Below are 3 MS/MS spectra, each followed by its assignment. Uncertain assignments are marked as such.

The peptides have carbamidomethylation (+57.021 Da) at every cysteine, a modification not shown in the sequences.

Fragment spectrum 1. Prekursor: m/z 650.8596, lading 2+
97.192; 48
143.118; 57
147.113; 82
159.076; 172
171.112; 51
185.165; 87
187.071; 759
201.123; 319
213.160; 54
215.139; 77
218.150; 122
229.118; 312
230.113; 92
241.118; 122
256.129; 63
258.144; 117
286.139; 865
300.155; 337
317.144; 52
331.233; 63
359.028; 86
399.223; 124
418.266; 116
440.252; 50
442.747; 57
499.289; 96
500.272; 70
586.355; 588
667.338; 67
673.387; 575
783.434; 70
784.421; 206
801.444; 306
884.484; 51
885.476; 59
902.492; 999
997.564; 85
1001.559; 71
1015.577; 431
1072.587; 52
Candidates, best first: {"DIGLTQSPASLAK": "likely"}
Measured neutral mass: 1299.705 Da
Peak assignments:
y1 147.113
y2 218.150
y3 331.233
y4 418.266
y6 586.355
y7 673.387
y8 801.444
y9 902.492
y10 1015.577
b2 229.118
b3 286.139
b4 399.223
b5 500.272
y8-H2O 783.434
y8-NH3 784.421
y9-H2O 884.484
y9-H2O(2+) 442.747
y10-H2O 997.564
y10-H2O(2+) 499.289
a2 201.123
a3 258.144
internal IG-CO 143.118
internal AS 159.076
internal IG 171.112
internal LT 215.139
internal TQ 230.113
internal SPA 256.129
internal TQS 317.144
internal PASLA 440.252

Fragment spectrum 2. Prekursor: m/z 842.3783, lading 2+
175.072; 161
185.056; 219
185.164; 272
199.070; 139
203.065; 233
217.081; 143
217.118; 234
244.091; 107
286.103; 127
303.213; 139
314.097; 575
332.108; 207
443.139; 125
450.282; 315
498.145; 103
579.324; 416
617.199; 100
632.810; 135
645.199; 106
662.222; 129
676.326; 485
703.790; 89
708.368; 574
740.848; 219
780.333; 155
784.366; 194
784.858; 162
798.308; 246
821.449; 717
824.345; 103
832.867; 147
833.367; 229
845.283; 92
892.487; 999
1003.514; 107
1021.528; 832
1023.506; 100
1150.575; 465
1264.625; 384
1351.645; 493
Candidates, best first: {"DSESNEEALEEFRK picked at isotope +1": "near certain"}
Molecular formula: C69H107N19O30; Calculated mass: 1681.7431 Da; Measured neutral mass: 1682.742 Da (M+1 peak); Order taken from the database: R13-K14
Peak assignments:
y2 303.213
y3 450.282
y4 579.324
y5 708.368
y6 821.449
y7 892.487
y8 1021.528
y9 1150.575
y10 1264.625
y10(2+) 632.810
y11 1351.645
y11(2+) 676.326
y12(2+) 740.848
y13(2+) 784.366
b2 203.065
b3 332.108
b6 662.222
y8-H2O 1003.514
b2-H2O 185.056
b3-H2O 314.097
b6-NH3 645.199
b8-NH3 845.283
a2 175.072
p-H2O(2+) 832.867
p-NH3(2+) 833.367
internal SE-H2O 199.070
internal SE 217.081
internal NE 244.091

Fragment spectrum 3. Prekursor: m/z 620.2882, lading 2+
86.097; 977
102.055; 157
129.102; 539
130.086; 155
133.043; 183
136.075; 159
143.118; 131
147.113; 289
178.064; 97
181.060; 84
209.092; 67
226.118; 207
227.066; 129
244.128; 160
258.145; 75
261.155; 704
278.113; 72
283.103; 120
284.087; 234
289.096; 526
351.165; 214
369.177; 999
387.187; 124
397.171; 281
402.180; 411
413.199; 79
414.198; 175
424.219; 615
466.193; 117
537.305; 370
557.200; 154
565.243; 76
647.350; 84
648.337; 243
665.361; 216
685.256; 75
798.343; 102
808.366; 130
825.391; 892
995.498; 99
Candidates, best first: {"EN(+0.98)GICQLYNK": "near certain"}
Molecular formula: C52H82N14O19S; Calculated mass: 1238.5601 Da; Precursor error: +1.4 ppm; Measured neutral mass: 1238.562 Da; Order taken from the database: E1-N2, G3-I4
Peak assignments:
y1 147.113
y2 261.155
y3 424.219
y4 537.305
y5 665.361
y6 825.391
y6(2+) 413.199
y8 995.498
y1-H2O 129.102
y1-NH3 130.086
y2-NH3 244.128
y5-NH3 648.337
y6-NH3 808.366
b2-H2O 227.066
b3-H2O 284.087
b4-H2O 397.171
b5-H2O 557.200
b6-H2O 685.256
b7-H2O 798.343
a1 102.055
internal YN 278.113
internal CQ 289.096
internal ICQ 402.180
internal CQLY 565.243
imm. L/I 86.097
imm. C(cam) 133.043
imm. Y 136.075

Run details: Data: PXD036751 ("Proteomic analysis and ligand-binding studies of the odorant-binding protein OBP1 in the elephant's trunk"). The sample was sourced from Loxodonta africana. Proteomic characterisation of proteins in African elephant trunk wash, focused on the odorant-binding protein OBP1 and its post-translational modifications (acetylation, phosphorylation, O-glycosylation). Trunk wash proteins were separated by SDS-PAGE or anion-exchange chromatography and analysed by nanoLC-MS/MS; recombinant OBP1 expressed in Pichia pastoris was compared for modifications and ligand binding. The protease here was trypsin. The instrument in this experiment was Q Exactive Plus; ions were fragmented by HCD.